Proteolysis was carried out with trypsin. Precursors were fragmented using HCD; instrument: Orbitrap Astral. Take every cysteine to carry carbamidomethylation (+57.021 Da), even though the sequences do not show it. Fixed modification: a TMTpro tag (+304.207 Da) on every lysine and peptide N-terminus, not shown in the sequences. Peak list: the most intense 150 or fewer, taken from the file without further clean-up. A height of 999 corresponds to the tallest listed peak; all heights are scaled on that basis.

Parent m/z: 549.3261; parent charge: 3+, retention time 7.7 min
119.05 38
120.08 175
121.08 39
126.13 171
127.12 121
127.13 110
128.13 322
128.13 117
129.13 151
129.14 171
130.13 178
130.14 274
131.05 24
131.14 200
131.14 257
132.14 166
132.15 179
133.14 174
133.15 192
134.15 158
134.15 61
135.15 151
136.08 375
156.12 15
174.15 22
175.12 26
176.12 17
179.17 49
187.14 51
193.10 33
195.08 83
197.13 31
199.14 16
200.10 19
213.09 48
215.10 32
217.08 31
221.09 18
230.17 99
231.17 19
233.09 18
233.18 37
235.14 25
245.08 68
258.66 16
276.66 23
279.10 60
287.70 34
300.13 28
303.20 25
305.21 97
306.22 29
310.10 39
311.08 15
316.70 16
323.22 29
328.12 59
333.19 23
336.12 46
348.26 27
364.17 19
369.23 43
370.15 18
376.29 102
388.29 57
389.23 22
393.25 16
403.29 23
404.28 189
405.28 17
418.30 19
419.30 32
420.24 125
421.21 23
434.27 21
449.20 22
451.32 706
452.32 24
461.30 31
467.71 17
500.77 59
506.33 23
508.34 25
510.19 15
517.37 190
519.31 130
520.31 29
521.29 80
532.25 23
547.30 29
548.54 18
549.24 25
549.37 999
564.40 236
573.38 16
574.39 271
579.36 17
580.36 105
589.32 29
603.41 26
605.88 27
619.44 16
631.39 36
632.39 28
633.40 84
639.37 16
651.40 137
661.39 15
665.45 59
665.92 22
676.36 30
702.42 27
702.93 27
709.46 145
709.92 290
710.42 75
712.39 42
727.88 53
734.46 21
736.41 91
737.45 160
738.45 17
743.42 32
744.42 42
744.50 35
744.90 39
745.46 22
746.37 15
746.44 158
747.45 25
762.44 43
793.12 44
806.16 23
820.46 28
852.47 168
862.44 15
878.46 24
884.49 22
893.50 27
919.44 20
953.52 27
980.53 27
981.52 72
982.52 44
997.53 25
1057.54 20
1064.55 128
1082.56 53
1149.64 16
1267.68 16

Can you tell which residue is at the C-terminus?
That is lysine (K).

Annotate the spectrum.
mz,ion
451.32,y1
136.08,Y immonium
128.13,reporter ion
130.14,reporter ion
574.39,b3
131.14,reporter ion
564.40,y2
131.14,reporter ion
133.15,reporter ion
517.37,b2
404.28,b1
132.15,reporter ion
130.13,reporter ion
133.14,reporter ion
129.14,reporter ion
126.13,reporter ion
852.47,b5
132.14,reporter ion
737.45,b4
134.15,reporter ion
129.13,reporter ion
135.15,reporter ion
709.46,a4
1064.55,b7-H2O
127.12,reporter ion
128.13,reporter ion
127.13,reporter ion
376.29,a1
305.21,cleaved tag
981.52,b6
245.08,int DE
134.15,reporter ion
279.10,int YD
665.45,y3
1082.56,b7
336.12,int GYD
982.52,b6+i
193.10,int GY-CO
217.08,int DE-CO
306.22,cleaved tag+i
953.52,a6
452.32,y1+i
389.23,y4-NH3²⁺
449.20,int LGYD
221.09,int GY
738.45,b4+i

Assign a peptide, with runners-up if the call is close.
* VLGYDETIK	firm

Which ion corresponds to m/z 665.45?
At m/z 665.45: y3, corresponding to the last 3 residues (TIK), charge 1+.

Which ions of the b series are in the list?
b1, b2, b3, b4, b5, b6 and b7.

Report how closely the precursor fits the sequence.
That is an error of -1.2 ppm, since the calculated m/z is 549.3267.

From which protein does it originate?
Isoform 6 of PALM2-AKAP2 fusion protein (PALM2AKAP2, Q9Y2D5-8), residues 329 to 337 (shared; other genes: 1).